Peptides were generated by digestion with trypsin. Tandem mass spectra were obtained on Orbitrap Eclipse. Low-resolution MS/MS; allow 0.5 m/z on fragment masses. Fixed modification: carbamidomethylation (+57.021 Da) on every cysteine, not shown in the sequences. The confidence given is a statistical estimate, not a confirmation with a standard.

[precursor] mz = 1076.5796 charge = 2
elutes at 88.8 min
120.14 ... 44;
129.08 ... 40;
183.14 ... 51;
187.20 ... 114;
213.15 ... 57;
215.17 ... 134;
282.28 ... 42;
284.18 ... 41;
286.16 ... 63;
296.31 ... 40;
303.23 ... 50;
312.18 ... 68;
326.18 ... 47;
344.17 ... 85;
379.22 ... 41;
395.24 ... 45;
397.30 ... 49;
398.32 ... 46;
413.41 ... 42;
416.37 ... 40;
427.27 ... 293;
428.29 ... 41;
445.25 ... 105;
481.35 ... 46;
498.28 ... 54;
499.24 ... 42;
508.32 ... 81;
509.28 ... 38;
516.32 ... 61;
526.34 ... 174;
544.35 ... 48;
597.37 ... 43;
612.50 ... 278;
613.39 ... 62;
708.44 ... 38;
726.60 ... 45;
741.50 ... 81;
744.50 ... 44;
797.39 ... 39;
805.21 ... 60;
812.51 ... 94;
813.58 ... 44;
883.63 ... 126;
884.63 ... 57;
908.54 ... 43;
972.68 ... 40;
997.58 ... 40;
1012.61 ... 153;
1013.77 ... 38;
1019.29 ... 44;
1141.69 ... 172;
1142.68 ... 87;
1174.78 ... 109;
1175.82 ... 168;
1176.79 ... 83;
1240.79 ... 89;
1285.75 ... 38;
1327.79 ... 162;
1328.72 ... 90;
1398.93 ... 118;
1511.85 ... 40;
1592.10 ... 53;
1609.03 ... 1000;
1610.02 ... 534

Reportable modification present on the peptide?
No, none to report.

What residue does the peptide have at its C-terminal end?
Residue: arginine (R).

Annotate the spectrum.
303.23  y(2)
416.37  y(3)
612.50  y(5)
741.50  y(6)
812.51  y(7)
883.63  y(8)
1012.61  y(9)
1141.69  y(10)
1240.79  y(11)
1327.79  y(12)
1398.93  y(13)
1511.85  y(14)
1609.03  y(15)
805.21  y(15)^2
215.17  b(2)
344.17  b(3)
445.25  b(4)
544.35  b(5)
286.16  y(2)-17
326.18  b(3)-18
427.27  b(4)-18
526.34  b(5)-18
187.20  a(2)
516.32  a(5)
726.60  a(7)
813.58  y(7) isotope
1013.77  y(9) isotope
1142.68  y(10) isotope
1328.72  y(12) isotope
1610.02  y(15) isotope

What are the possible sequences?
* TLETVPLASVEEAAEPVLQR	0.99

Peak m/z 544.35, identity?
The signal at m/z 544.35 corresponds to b(5), namely the first 5 residues (TLETV), charge 1+.

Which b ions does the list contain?
b2, b3, b4 and b5.

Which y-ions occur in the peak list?
y2, y3, y5, y6, y7, y8, y9, y10, y11, y12, y13, y14 and y15.